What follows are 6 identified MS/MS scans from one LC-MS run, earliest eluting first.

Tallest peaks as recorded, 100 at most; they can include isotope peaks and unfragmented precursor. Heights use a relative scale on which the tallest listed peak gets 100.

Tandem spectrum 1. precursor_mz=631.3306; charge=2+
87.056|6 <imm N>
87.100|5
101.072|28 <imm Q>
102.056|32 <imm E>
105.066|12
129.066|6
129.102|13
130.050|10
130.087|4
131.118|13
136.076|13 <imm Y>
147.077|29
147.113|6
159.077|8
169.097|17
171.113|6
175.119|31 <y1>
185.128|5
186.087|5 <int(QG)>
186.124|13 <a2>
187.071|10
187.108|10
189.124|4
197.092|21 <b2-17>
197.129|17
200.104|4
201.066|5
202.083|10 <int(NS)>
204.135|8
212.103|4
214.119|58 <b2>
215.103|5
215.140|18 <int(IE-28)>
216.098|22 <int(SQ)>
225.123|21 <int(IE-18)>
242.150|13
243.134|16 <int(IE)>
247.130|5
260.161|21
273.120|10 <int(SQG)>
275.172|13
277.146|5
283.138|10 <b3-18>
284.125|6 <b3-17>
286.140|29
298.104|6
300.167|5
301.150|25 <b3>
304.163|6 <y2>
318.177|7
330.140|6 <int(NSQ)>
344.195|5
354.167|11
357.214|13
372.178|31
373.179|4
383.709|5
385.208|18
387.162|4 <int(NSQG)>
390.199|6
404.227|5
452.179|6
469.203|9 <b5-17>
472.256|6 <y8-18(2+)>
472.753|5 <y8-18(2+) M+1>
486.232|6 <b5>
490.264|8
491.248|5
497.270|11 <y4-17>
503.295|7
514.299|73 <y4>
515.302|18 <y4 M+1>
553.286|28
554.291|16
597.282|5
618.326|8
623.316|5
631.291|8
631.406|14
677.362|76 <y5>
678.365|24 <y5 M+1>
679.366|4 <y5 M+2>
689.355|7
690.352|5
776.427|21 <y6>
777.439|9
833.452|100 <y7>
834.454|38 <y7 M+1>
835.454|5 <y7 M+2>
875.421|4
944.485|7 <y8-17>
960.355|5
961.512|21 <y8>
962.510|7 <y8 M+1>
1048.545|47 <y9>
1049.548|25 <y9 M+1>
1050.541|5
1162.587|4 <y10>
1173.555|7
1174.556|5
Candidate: VNSQGVYPIER
Confidence: firm, 99%
Matched intensity: 61%
Bond coverage: 9 of 10
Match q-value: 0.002
Taxon: Paracoccus denitrificans
Order not fixed by the main ion series: P8-I9

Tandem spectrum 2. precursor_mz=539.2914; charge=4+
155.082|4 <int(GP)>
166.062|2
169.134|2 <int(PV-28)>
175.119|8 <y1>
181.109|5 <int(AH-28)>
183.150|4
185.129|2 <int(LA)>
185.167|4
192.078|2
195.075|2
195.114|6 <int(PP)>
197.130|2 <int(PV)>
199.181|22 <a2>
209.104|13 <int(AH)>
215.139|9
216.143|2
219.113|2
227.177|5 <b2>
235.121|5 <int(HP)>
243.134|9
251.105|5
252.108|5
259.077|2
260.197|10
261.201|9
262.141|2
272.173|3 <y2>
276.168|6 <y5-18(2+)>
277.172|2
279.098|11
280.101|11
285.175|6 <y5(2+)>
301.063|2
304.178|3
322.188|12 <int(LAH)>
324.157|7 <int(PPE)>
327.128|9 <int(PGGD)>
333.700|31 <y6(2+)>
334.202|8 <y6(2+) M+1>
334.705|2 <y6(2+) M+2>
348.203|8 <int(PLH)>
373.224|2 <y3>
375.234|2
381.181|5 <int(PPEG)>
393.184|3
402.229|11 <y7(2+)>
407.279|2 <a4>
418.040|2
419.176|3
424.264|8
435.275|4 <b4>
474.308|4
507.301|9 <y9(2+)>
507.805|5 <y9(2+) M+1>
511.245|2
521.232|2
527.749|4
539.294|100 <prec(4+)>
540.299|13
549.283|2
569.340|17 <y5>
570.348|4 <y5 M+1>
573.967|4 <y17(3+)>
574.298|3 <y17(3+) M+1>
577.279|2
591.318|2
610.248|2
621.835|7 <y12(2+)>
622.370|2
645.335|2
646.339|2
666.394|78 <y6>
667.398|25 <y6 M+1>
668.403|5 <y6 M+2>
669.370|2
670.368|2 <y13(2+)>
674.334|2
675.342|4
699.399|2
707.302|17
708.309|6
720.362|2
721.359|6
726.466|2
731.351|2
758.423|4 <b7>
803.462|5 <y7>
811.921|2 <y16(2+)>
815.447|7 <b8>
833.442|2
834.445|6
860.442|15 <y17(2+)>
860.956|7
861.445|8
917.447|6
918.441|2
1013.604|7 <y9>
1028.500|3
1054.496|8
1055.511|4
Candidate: ILAHPPEGPGGDPLHPPVTPR
Confidence: firm, 99%
Matched intensity: 66%
Bond coverage: 13 of 20
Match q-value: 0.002
Taxon: Paracoccus denitrificans
Order not fixed by the main ion series: A3-H4, P6-E7, G10-D12, P13-L14, P17-V18

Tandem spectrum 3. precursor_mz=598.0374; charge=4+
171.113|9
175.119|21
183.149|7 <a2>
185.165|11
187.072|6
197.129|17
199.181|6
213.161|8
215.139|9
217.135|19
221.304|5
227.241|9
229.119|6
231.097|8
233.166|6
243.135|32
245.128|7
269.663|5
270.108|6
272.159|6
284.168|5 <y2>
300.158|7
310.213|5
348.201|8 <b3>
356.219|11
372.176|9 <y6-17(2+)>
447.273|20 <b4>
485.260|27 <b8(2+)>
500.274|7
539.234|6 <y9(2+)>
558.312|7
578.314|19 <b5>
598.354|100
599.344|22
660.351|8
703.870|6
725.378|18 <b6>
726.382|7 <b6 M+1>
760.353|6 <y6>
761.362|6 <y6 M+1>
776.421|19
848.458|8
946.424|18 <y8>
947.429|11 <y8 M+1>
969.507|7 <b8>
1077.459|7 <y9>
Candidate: PLHVMFPFITEMGEFEEAHK
Confidence: good, 90%
Matched intensity: 32%
Bond coverage: 9 of 19
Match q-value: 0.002
Taxon: Paracoccus denitrificans
Order not fixed by the main ion series: P1-H3, P7-F8, I9-E11, G13-E14, F15-A18, H19-K20

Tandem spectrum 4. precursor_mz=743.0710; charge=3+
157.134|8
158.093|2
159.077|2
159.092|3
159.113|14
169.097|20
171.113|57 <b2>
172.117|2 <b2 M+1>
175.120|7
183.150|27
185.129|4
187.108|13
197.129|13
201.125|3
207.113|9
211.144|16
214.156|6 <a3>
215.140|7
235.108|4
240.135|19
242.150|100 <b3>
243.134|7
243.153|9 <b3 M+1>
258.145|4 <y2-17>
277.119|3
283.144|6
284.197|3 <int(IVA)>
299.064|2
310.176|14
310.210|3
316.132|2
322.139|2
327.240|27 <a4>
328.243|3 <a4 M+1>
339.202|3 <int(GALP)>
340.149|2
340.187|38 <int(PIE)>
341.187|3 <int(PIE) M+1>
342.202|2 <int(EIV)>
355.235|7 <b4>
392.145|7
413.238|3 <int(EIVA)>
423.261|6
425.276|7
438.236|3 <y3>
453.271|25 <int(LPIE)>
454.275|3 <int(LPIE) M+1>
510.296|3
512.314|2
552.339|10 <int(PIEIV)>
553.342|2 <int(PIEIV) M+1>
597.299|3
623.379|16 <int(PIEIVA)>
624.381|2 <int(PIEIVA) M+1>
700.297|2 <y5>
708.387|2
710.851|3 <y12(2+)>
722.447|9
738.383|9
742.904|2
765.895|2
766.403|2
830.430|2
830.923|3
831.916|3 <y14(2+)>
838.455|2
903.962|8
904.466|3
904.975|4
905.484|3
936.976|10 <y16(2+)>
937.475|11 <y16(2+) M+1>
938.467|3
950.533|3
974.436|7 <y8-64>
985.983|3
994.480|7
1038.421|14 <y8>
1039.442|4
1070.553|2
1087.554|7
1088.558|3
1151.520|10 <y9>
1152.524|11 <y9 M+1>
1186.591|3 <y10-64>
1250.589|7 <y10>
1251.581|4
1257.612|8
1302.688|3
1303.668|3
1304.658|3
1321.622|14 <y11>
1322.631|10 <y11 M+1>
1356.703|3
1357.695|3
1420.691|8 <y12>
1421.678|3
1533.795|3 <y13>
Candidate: IGALPIEIVAVISNHM[Oxidation]DYQK
Confidence: good, 90%
Matched intensity: 56%
Bond coverage: 12 of 19
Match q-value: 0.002
Taxon: Paracoccus denitrificans
Order not fixed by the main ion series: I1-G2, P5-I6, S13-H15, M16-D17, Y18-K20

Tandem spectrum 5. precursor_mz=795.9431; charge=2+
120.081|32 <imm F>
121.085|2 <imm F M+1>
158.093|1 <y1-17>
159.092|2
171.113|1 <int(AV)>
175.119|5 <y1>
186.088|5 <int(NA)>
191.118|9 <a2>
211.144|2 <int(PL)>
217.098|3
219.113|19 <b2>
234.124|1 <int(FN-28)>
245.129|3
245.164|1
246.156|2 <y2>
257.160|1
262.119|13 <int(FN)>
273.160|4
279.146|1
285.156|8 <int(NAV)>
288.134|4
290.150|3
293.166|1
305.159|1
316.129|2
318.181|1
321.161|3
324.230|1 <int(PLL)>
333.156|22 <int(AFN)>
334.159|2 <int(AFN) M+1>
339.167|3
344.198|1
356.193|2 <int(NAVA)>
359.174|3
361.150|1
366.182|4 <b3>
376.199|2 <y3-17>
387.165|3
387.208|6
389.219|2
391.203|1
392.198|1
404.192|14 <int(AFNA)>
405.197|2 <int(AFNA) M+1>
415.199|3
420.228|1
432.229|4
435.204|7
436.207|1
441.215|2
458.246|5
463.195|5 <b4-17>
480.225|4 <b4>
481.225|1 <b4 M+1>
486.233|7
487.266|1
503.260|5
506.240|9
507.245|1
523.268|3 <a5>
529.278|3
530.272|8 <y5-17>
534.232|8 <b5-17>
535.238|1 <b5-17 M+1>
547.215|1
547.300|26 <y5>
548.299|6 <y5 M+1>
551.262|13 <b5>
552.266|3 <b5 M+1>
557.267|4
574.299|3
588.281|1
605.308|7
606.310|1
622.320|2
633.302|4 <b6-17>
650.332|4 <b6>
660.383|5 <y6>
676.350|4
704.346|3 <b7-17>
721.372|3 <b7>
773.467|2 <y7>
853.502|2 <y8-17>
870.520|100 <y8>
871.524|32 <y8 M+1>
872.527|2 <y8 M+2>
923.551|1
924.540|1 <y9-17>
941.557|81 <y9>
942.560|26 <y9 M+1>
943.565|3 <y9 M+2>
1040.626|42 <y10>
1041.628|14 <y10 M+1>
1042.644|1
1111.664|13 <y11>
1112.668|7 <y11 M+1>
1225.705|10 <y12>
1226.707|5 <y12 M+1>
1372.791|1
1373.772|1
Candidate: FAFNAVAPLLPGFAR
Confidence: firm, 99%
Matched intensity: 82%
Bond coverage: 11 of 14
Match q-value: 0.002
Taxon: Paracoccus denitrificans
Order not fixed by the main ion series: F1-A2, P11-F13

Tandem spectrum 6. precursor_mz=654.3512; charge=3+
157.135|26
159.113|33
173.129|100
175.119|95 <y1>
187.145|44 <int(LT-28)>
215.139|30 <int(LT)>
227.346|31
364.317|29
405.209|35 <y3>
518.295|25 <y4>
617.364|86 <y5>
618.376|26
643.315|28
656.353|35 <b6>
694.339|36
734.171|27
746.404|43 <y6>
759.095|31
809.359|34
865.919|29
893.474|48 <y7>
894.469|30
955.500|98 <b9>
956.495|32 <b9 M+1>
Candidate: PSRPAFLGELFEVLTER
Confidence: good, 90%
Matched intensity: 55%
Bond coverage: 8 of 16
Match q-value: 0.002
Taxon: Paracoccus denitrificans
Order not fixed by the main ion series: P1-F6, L7-E9, T15-E16

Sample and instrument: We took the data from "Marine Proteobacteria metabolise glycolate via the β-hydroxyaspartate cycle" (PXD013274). Species: Paracoccus denitrificans PD1222. The study asks how marine Proteobacteria assimilate glyoxylate derived from glycolate, and proposes the β-hydroxyaspartate cycle. The proteome of Paracoccus denitrificans grown on glycolate was compared with growth on succinate, with four replicate cultures per carbon source. The enzyme used for digestion was trypsin. The peptides were measured on Q Exactive.